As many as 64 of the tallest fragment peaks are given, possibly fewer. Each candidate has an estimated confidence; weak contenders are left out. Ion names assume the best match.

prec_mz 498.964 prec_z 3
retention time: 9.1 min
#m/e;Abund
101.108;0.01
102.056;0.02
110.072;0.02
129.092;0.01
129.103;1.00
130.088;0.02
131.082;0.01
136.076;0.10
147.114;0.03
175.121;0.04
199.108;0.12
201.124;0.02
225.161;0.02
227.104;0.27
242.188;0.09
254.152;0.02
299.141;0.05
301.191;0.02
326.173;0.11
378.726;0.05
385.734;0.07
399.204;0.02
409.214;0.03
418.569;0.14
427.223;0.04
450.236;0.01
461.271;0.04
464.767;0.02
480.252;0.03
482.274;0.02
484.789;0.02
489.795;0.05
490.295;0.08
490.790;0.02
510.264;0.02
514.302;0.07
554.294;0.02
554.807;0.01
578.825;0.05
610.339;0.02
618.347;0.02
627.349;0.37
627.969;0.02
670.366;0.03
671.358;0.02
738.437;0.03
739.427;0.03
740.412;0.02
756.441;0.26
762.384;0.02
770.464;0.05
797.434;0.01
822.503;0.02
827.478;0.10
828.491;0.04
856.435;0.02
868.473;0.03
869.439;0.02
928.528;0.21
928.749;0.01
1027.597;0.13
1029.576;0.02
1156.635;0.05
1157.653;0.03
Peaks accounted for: 147.114 -> y1, 756.441 -> y7, 378.726 -> y7^2, 827.478 -> y8, 928.528 -> y9, 464.767 -> y9^2, 1027.597 -> y10, 514.302 -> y10^2, 1156.635 -> y11, 578.825 -> y11^2, 627.349 -> y12^2, 418.569 -> y12^3, 461.271 -> y13^3, 242.188 -> b2, 129.103 -> y1-H2O, 130.088 -> y1-NH3, 738.437 -> y7-H2O, 618.347 -> y12-H2O^2, 225.161 -> b2-NH3, 326.173 -> internal-PEV, 427.223 -> internal-PEVT, 610.339 -> internal-PVRAGE, 101.108 -> imm. K, 102.056 -> imm. E
Likeliest peptide: LKPEVTAPVRAGEK 0.99
Modified residues: none; Formula: C66H115N19O20; Intensity explained: 67%; Bond coverage: 8 of 13; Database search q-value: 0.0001; Source protein: serine-type D-Ala-D-Ala carboxypeptidase (DEACI_2545, A0A8S0XY66); Residues: 326-339; Taxon: Acididesulfobacillus acetoxydans; Measured neutral mass: 1493.870 Da

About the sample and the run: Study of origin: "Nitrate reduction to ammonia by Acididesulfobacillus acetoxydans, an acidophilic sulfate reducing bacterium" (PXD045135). The sample comes from Acididesulfobacillus acetoxydans. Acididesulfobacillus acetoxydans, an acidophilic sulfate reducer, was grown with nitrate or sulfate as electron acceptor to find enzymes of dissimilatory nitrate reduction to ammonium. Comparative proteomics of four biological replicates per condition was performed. The sample: strain: DSM 29876; material: cells; medium: anoxic basal medium with glycerol and yeast extract; time: mid-exponential phase; treatment: sulfate as electron acceptor (20 mM sulfate). For digestion, trypsin was used. Note that the data were acquired on Orbitrap Exploris 480 with HCD fragmentation.